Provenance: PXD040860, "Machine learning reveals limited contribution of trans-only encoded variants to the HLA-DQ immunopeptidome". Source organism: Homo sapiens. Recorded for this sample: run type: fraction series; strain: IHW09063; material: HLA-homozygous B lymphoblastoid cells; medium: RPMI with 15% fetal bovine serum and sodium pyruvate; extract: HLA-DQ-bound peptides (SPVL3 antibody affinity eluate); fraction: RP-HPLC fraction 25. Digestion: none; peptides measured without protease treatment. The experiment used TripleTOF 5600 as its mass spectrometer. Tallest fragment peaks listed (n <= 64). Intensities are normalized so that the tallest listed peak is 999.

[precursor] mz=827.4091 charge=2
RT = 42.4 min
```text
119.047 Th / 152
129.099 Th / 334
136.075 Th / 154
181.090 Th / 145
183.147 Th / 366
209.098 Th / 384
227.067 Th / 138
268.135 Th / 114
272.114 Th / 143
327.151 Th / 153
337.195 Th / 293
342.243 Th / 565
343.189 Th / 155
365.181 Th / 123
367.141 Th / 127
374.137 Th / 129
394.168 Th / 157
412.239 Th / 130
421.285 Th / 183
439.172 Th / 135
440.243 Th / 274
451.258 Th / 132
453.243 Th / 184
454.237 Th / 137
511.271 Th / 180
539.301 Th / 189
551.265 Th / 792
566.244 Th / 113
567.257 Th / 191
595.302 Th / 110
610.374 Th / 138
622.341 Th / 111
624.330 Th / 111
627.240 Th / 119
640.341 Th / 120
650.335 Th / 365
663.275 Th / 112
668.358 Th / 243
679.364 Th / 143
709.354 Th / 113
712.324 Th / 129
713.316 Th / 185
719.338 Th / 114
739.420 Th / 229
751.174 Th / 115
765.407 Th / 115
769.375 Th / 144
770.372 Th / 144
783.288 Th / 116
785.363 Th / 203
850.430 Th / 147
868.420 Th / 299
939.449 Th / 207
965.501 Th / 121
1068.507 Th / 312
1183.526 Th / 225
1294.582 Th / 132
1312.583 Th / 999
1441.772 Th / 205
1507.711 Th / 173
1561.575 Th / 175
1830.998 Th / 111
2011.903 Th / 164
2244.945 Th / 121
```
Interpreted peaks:
209.098,b2-H2O
342.243,y3
365.181,b4-H2O
539.301,PGVWV internal
551.265,b5-H2O
640.341,a6
650.335,b6-H2O
668.358,b6
850.430,b8-H2O
868.420,b8
939.449,b9
1068.507,b10
1183.526,b11
1294.582,b12-H2O
1312.583,b12
Leading candidate: EPGVWVAEAEDEPLL
ID confidence: 90%
Calculated monoisotopic mass: 1652.7934 Da
Bond coverage: 6 of 14
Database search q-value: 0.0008
Taxon: Homo sapiens
Observed mass: 1652.804 Da